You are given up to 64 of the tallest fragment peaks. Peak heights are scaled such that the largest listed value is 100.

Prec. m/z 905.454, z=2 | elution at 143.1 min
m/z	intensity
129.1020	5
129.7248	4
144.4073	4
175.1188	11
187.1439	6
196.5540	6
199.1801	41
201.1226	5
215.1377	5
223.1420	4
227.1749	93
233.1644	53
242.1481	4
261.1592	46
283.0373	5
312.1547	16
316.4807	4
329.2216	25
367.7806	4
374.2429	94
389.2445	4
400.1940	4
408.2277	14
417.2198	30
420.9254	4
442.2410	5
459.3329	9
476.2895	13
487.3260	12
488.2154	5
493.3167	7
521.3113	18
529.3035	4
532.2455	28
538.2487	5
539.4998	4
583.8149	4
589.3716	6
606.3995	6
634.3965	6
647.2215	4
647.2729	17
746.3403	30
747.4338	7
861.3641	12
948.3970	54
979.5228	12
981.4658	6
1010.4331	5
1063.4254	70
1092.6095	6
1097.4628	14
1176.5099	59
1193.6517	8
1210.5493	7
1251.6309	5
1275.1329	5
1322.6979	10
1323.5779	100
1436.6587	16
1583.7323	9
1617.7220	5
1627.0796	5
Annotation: y1 (175.12); a2 (199.18); b2 (227.17); int. LF-28 (233.16); int. LF (261.16); b3 (374.24); y3-17 (400.19); int. FIF (408.23); y3 (417.22); a4 (459.33); b4 (487.33); int. LFIF (521.31); y4 (532.25); a5 (606.40); b5 (634.40); y5 (647.27); y6 (746.34); y7 (861.36); y8 (948.40); y9 (1063.43); y10 (1176.51); y11 (1323.58); y12 (1436.66); y13 (1583.73)
Match: ILFIFIDSDVDDNQR, probability 99%
Mods: none; Cleavages seen: 12 of 14; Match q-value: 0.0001; Order not shown by the fragments: N13-Q14

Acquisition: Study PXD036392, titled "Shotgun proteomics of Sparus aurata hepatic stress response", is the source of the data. The sample is from Sparus aurata. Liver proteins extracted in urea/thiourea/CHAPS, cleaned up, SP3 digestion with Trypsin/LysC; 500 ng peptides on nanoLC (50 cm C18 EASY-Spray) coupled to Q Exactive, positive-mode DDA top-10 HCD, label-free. Experimental condition: material: liver; trial: overcrowding; time: 54 days. Peptides were generated by digestion with trypsin. What were the spectra measured on? Q Exactive.